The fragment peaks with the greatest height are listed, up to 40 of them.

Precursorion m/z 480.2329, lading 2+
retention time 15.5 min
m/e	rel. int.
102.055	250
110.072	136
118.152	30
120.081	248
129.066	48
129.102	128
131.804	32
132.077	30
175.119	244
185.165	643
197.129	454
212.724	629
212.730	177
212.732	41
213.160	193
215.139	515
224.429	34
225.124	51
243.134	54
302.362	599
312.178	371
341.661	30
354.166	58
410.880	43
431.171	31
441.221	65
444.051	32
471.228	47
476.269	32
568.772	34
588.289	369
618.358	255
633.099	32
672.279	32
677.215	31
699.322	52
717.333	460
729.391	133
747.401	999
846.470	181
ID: EIEFEHR [99%]
Modified residues: none
Chemical formula: C42H62N12O14
Intensity explained: 37%
Cleavages seen: 5 of 6
Measured neutral mass: 958.451 Da
Order not fixed by the main ion series: E1-I2
Peak labels:
a(1) 102.055
immonium H 110.072
immonium F 120.081
y(1) 175.119
a(2) 215.139
b(2)-H2O 225.124
b(2) 243.134
y(2) 312.178
b(3)-H2O 354.166
y(3) 441.221
prec-H2O++ 471.228
y(4) 588.289
y(5)-H2O 699.322
y(5) 717.333

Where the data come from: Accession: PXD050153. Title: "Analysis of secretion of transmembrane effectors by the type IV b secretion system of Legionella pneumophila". The biological source of the sample is Legionella pneumophila. Proteolysis: trypsin. Run on Q Exactive, fragmented with HCD.